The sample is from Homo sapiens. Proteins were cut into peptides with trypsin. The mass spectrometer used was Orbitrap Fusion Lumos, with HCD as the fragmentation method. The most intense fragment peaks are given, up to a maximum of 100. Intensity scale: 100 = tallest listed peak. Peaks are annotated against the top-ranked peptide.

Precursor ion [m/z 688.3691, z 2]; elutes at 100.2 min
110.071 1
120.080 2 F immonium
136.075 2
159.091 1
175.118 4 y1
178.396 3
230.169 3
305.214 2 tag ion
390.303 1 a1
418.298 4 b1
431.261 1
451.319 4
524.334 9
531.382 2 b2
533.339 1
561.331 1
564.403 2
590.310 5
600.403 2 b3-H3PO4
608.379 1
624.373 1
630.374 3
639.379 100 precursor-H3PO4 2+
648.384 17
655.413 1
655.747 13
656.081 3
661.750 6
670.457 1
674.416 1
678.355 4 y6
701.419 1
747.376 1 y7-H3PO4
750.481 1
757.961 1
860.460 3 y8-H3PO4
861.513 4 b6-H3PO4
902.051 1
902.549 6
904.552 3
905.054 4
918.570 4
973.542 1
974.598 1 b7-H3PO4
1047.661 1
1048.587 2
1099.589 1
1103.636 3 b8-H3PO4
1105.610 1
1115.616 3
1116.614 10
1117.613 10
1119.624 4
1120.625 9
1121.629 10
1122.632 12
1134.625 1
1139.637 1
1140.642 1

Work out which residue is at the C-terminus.
R (arginine).

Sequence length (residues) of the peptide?
It contains 9 residues.

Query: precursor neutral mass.
Mass (neutral) 1374.724 Da, computed as (m/z − 1.00728) × 2.

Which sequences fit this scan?
(+304.21)-LLS(+79.97)GFGLER (prob. 99%)

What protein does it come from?
Tensin-1 (TNS1, Q9HBL0), residues 568 to 576.

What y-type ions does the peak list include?
y1 and y6.